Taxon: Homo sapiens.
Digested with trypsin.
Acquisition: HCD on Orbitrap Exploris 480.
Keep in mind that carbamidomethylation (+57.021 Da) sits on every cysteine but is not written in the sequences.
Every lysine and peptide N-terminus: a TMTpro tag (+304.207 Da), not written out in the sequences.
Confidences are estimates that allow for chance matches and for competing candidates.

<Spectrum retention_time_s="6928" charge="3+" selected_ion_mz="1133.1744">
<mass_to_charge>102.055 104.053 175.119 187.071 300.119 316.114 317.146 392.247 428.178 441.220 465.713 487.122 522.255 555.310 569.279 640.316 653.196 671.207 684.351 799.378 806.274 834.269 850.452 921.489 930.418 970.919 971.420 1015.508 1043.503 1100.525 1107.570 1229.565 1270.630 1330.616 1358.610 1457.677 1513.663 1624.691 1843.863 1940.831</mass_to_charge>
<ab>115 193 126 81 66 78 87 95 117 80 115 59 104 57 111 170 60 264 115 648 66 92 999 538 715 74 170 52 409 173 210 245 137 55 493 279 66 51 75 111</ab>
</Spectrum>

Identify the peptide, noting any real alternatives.
1) SYEDMIGEEVPSDQY[Phospho]YWAPLAQHER - probable, 95%

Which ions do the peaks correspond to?
y(1) = 175.119 | y(3) = 441.220 | y(4) = 569.279 | y(5) = 640.316 | y(7) = 850.452 | y(8) = 921.489 | y(9) = 1107.570 | y(10) = 1270.630 | y(11) = 1513.663 | y(15) = 1940.831 | y(15)²⁺ = 970.919 | b(1) = 392.247 | b(2) = 555.310 | b(3) = 684.351 | b(4) = 799.378 | b(5) = 930.418 | b(6) = 1043.503 | b(7) = 1100.525 | b(8) = 1229.565 | b(9) = 1358.610 | b(10) = 1457.677 | y(12)-NH3 = 1624.691 | a(6) = 1015.508 | a(9) = 1330.616 | internal-GE = 187.071 | internal-PSD = 300.119 | internal-GEE = 316.114 | internal-PSDQ = 428.178 | internal-DQY[Phospho] = 487.122 | internal-PSDQY[Phospho] = 671.207 | internal-PSDQY[Phospho]Y = 834.269 | immonium E = 102.055 | immonium M = 104.053 | y(15)²⁺+i = 971.420